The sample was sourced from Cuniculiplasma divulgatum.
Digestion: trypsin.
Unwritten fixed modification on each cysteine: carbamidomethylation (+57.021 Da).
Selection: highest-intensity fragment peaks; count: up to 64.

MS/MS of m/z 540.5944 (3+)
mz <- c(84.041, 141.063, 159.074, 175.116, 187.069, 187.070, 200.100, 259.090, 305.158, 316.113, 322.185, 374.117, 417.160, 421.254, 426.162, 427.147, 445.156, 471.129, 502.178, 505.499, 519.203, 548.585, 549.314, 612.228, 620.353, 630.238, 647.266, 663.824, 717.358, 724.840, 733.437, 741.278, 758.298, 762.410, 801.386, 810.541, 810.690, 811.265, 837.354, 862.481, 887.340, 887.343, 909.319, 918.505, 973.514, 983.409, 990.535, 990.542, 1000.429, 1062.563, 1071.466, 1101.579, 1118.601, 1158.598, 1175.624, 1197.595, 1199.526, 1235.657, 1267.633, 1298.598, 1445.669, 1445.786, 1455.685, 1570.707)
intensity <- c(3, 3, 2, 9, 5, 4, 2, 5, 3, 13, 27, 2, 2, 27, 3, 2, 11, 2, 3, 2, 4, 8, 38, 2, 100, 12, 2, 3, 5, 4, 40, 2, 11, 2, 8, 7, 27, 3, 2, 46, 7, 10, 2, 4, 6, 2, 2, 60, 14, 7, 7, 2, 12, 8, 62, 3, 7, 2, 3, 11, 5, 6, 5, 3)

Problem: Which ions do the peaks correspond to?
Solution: 175.116 [y1 +R], 322.185 [y2 +F], 421.254 [y3 +V], 549.314 [y4 +Q], 620.353 [y5 +A], 733.437 [y6 +I], 862.481 [y7 +E], 990.535 [y8 +Q], 1118.601 [y9 +Q], 1175.624 [y10 +G], 717.358 [y12++ +EE], 187.070 [b2 +AD], 316.113 [b3 +E], 445.156 [b4 +E], 502.178 [b5 +G], 630.238 [b6 +Q], 758.298 [b7 +Q], 887.340 [b8 +E], 1000.429 [b9 +I], 1071.466 [b10 +A], 1199.526 [b11 +Q], 1298.598 [b12 +V], 1445.669 [b13 +F], 305.158 [y2-NH3], 973.514 [y8-NH3], 1101.579 [y9-NH3], 1158.598 [y10-NH3], 427.147 [b4-H2O], 612.228 [b6-H2O], 741.278 [b7-NH3], 983.409 [b9-NH3], 159.074 [a2], 417.160 [a4]

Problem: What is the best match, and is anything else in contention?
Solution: ADEEGQQEIAQVFR, 0.99